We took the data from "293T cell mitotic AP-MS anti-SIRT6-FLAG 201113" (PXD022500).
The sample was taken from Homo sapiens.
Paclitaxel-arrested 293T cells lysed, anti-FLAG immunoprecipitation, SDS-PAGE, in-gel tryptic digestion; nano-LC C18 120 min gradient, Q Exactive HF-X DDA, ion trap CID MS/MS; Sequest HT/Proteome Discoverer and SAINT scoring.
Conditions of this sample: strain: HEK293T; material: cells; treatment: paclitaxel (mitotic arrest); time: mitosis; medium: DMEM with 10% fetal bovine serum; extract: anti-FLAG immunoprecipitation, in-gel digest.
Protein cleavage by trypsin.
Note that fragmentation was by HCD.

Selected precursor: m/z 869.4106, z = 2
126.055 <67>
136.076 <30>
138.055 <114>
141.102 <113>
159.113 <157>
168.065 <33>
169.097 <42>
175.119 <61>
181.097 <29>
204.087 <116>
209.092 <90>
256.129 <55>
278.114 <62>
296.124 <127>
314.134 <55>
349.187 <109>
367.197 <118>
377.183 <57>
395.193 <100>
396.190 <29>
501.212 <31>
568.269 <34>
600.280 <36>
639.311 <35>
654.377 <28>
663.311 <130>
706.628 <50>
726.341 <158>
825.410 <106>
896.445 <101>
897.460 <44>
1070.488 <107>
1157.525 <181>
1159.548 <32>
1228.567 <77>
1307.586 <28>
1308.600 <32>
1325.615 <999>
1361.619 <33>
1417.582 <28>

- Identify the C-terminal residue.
  Arginine, symbol R.

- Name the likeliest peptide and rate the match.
  EPSVPASC(+71.04)AVSATYER
Posterior probability: 0.90

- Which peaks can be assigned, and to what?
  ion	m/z
y1+ +R	175.12
y4+ +TYE	568.27
y5+ +A	639.31
y6+ +S	726.34
y7+ +V	825.41
y8+ +A	896.45
y9+ +C(+71.04)	1070.49
y10+ +S	1157.53
y11+ +A	1228.57
y12+ +P	1325.62
y12++	663.31
b3+ +EPS	314.13
b2-H2O+	209.09
b3-H2O+	296.12
b4-H2O+	395.19
int. PA-CO	141.10
int. PA	169.10
int. PAS	256.13
int. PASC(+71.04)A	501.21
int. PASC(+71.04)AV	600.28
Imm-Y	136.08

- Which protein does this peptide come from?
  La-related protein 4B (LARP4B, Q92615), residues 583 to 598.

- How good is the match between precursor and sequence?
  Error +1.6 ppm vs. calculated m/z 869.4093.

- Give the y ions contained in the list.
  y1, y4, y5, y6, y7, y8, y9, y10, y11 and y12.

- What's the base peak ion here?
  Assignment for m/z 1325.615: y12+, i.e. the last 12 residues (PASCAVSATYER), charge 1+.